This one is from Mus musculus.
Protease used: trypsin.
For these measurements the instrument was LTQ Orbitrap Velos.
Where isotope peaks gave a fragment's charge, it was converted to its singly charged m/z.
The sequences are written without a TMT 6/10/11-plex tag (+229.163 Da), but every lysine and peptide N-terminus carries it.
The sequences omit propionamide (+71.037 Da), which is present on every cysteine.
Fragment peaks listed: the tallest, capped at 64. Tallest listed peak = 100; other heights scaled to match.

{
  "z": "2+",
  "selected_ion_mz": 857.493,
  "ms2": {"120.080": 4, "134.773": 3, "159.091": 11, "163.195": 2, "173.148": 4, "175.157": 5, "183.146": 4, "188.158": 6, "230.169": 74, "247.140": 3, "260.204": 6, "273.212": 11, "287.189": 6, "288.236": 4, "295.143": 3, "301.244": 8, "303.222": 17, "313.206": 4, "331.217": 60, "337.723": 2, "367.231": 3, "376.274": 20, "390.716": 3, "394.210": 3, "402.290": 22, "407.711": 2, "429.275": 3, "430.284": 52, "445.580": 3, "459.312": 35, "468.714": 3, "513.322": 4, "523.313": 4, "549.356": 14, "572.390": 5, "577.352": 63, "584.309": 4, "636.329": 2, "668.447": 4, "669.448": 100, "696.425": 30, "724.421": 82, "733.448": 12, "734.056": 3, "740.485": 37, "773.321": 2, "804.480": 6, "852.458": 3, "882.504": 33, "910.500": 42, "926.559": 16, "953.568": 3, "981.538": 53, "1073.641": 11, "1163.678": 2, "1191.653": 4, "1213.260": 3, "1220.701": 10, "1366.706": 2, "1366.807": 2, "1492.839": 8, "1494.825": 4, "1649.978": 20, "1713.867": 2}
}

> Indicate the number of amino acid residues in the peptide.
Residues: 10.

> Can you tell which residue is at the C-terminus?
K (lysine).

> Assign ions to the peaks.
120.08	immonium F
159.09	immonium W
230.17	intact tag
295.14	internal FF
303.22	a1
331.22	b1
376.27	y1
394.21	internal VFF
402.29	a2
430.28	b2
459.31	y2-CH4SO
523.31	y2
549.36	a3
577.35	b3
669.45	y4-CH4SO
696.43	a4
724.42	b4
733.45	y4
740.49	y5-CH4SO
804.48	y5
882.50	a5
910.50	b5
926.56	y6-CH4SO
981.54	b6
1220.70	y8-CH4SO

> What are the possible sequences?
TVFFWAPIM[+15.9949]K
How sure: 99%

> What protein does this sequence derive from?
Mitochondrial pyruvate carrier 2 (Mpc2, Q9D023), residues 40 to 49.